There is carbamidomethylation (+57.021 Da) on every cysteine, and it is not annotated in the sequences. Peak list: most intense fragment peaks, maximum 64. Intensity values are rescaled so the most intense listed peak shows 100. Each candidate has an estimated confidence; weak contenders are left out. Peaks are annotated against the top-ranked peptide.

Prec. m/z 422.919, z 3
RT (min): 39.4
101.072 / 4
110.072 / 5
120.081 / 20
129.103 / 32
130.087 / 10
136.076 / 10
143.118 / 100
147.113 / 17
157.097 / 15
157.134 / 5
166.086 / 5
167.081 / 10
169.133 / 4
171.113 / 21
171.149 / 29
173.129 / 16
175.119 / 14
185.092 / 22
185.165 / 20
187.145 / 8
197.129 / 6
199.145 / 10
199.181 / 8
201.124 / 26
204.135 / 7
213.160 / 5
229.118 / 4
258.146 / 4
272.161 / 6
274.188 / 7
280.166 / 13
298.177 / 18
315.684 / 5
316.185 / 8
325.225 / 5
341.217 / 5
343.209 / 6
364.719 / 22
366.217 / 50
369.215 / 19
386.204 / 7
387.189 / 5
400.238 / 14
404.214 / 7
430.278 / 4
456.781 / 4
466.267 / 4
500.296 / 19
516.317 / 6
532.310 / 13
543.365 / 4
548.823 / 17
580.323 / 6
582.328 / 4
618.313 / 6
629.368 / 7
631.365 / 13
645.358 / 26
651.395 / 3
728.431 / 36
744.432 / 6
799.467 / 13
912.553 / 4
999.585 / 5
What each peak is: 147.11 [y1 +K], 404.21 [y3 +QE], 532.31 [y4 +K], 728.43 [y6 +PV], 364.72 [y6^2], 799.47 [y7 +A], 400.24 [y7^2], 912.55 [y8 +L], 456.78 [y8^2], 999.59 [y9 +S], 500.30 [y9^2], 548.82 [y10^2 +P], 366.22 [y10^3], 171.11 [b2 +GL], 129.10 [y1-18], 130.09 [y1-17], 258.15 [y2-18], 386.20 [y3-18], 387.19 [y3-17], 143.12 [a2], 272.16 [SLA internal], 280.17 [LPS-18 internal], 298.18 [LPS internal], 325.23 [PVK internal], 369.22 [PSLA internal], 466.27 [PSLAP internal], 582.33 [PVKQE internal], 101.07 [imm Q]
Candidates, best first:
#1 GLPSLAPVKQEK - 0.99
Mods: none | Molecular formula: C57H99N15O17 | Matched intensity: 57% | Backbone bonds with an ion: 8 of 11 | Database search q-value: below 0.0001 | Neutral mass: 1265.735 Da | Order not shown by the fragments: G1-L2, P7-V8, Q10-E11

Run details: Organism: Ectocarpus siliculosus. Protease used: trypsin. Instrument: Q Exactive HF-X (fragmentation by HCD).